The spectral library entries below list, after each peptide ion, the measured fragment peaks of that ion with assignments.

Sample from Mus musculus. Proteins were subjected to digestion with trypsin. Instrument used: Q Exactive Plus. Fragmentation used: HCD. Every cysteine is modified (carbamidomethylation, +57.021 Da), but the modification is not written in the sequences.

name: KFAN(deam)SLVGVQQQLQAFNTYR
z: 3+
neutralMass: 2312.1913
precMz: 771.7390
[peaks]
  165.395 = 0.089
  173.091 = 0.099
  175.119 = 0.705 "y1"
  183.148 = 0.102
  185.093 = 0.072
  185.165 = 0.359
  192.325 = 0.087
  194.527 = 0.077
  197.127 = 0.196
  201.087 = 0.096
  201.123 = 0.183
  207.111 = 0.107
  213.159 = 0.473
  215.138 = 0.193
  225.122 = 0.604
  226.082 = 0.113
  229.117 = 0.091
  233.165 = 0.157
  239.114 = 0.120
  240.096 = 0.308
  242.149 = 0.141
  243.109 = 0.171
  243.133 = 0.105
  248.161 = 0.093
  253.117 = 0.127
  257.123 = 0.339
  261.157 = 0.095
  284.161 = 0.111
  338.182 = 0.088 "y2"
  344.743 = 0.075
  360.226 = 0.122
  368.155 = 0.083
  371.237 = 0.083
  413.223 = 0.081
  502.203 = 0.095
  553.266 = 0.275 "y4"
  554.281 = 0.099
  599.338 = 0.093
  628.340 = 0.541
  662.353 = 0.116 "b6"
  700.339 = 0.472 "y5"
  701.333 = 0.162
  727.521 = 0.090
  761.416 = 0.150 "b7"
  791.395 = 0.158
  818.437 = 0.536 "b8"
  880.431 = 0.180
  881.412 = 0.133 "y7-H2O"
  889.512 = 0.106 "a9"
  899.429 = 1.000 "y7"
  917.507 = 0.355 "b9"
  923.455 = 0.124
  937.451 = 0.702
  944.434 = 0.092
  969.487 = 0.196
  1012.510 = 0.729 "y8"
  1045.558 = 0.161 "b10"
  1046.577 = 0.162
  1052.528 = 0.088
  1070.539 = 0.496
  1079.558 = 0.109
  1140.568 = 0.392 "y9"
  1144.569 = 0.111
  1183.632 = 0.088
  1316.543 = 0.099
  1330.670 = 0.142
  1665.909 = 0.089
  1865.910 = 0.093
Certainty: 90%

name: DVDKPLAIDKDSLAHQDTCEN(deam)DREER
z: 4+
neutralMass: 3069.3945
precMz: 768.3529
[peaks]
  211.143 = 0.214 "internal-PL"
  215.102 = 0.289 "b2"
  226.118 = 0.952
  236.219 = 0.032
  241.874 = 0.033
  244.128 = 1.000 "internal-DK"
  244.166 = 0.053
  247.075 = 0.034
  282.181 = 0.402 "internal-PLA"
  295.155 = 0.136 "y4++"
  295.653 = 0.039
  304.161 = 0.448 "y2"
  330.128 = 0.147 "b3"
  352.668 = 0.449 "y5++"
  353.174 = 0.082
  366.177 = 0.066
  367.268 = 0.133
  395.265 = 0.056 "internal-PLAI"
  410.184 = 0.057 "y6++"
  510.291 = 0.187 "internal-PLAID"
  589.300 = 0.068 "y4"
  605.243 = 0.206 "y9++"
  605.824 = 0.040 "b11++"
  609.259 = 0.034
  626.310 = 0.037
  638.390 = 0.075 "internal-PLAIDK"
  704.333 = 0.047 "y5"
  726.784 = 0.070 "y11++"
  739.391 = 0.084 "b7"
  740.635 = 0.036
  747.375 = 0.040
  750.344 = 0.063
  753.413 = 0.053
  764.601 = 0.063
  778.008 = 0.050 "y19+++"
  778.674 = 0.049
  795.312 = 0.262 "y12++"
  830.827 = 0.214 "y13++"
  852.481 = 0.143 "b8"
  871.733 = 0.337 "y22+++"
  876.417 = 0.065
  930.894 = 0.245 "y15++"
  967.509 = 0.184 "b9"
  976.466 = 0.042
  979.476 = 0.059
  988.405 = 0.163 "y16++"
  988.900 = 0.245 "y16++ iso1"
  1052.454 = 0.066 "y17++"
  1052.943 = 0.064
  1073.553 = 0.051
  1109.966 = 0.137 "y18++"
  1156.042 = 0.048
  1166.515 = 0.051 "y19++"
  1167.502 = 0.073
  1202.522 = 0.064
  1209.467 = 0.057 "y9"
Certainty: 99%

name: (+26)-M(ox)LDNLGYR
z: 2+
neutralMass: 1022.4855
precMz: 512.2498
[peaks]
  72.081 = 0.133
  74.061 = 0.063
  81.924 = 0.017
  81.929 = 0.034
  84.045 = 0.092
  84.081 = 0.086
  86.091 = 0.011
  86.097 = 0.468 "imm L/I"
  87.056 = 0.021 "imm N"
  88.040 = 0.022 "imm D"
  97.445 = 0.056
  98.060 = 0.180
  101.071 = 0.051
  102.055 = 0.046
  104.053 = 0.189 "imm M"
  110.071 = 0.097
  112.112 = 0.029
  116.071 = 0.024
  120.081 = 0.139
  126.055 = 0.012
  128.107 = 0.037
  129.102 = 0.094
  130.086 = 0.041
  136.075 = 0.121 "imm Y"
  140.071 = 0.010
  143.118 = 0.021
  146.063 = 1.000 "a1"
  147.113 = 0.081
  153.138 = 0.040
  157.133 = 0.021
  158.092 = 0.029 "y1-NH3"
  159.077 = 0.010
  159.091 = 0.042
  165.102 = 0.027
  165.139 = 0.031
  173.074 = 0.019
  174.058 = 0.042 "b1"
  175.119 = 0.165 "y1"
  183.112 = 0.022
  185.091 = 0.021
  185.128 = 0.034
  185.165 = 0.010
  187.072 = 0.019
  193.097 = 0.026
  193.133 = 0.040
  197.128 = 0.078
  200.138 = 0.024 "internal-NL-CO"
  201.123 = 0.046
  203.102 = 0.090
  207.112 = 0.041
  213.141 = 0.062
  217.081 = 0.011
  217.137 = 0.011
  225.123 = 0.216
  225.195 = 0.040
  228.134 = 0.024 "internal-NL"
  230.077 = 0.031 "internal-DN"
  231.096 = 0.037
  241.136 = 0.132
  251.151 = 0.030
  253.118 = 0.075
  259.147 = 0.351 "a2"
  260.197 = 0.026
  269.131 = 0.061 "b2-H2O"
  278.152 = 0.034
  287.141 = 0.044 "b2"
  288.202 = 0.010
  321.155 = 0.026 "y2-NH3"
  338.181 = 0.030 "y2"
  343.162 = 0.012 "internal-LDN"
  360.164 = 0.011
  378.175 = 0.042 "y3-NH3"
  380.143 = 0.060
  395.202 = 0.169 "y3"
  402.168 = 0.053 "b3"
  433.154 = 0.019
  438.272 = 0.010
  484.321 = 0.021
  491.260 = 0.024 "y4-NH3"
  508.287 = 0.097 "y4"
  554.299 = 0.024
  588.275 = 0.010
  605.306 = 0.041 "y5-NH3"
  616.340 = 0.013
  622.329 = 0.326 "y5"
  629.312 = 0.011
  642.356 = 0.030
  687.377 = 0.012
  719.340 = 0.011 "y6-H2O"
  720.329 = 0.079 "y6-NH3"
  736.358 = 0.035
  737.355 = 0.715 "y6"
  748.329 = 0.049
  770.369 = 0.078
  771.384 = 0.034
  772.378 = 0.011
  792.409 = 0.039
  833.414 = 0.028 "y7-NH3"
  850.439 = 0.245 "y7"
  860.423 = 0.010
Certainty: 90%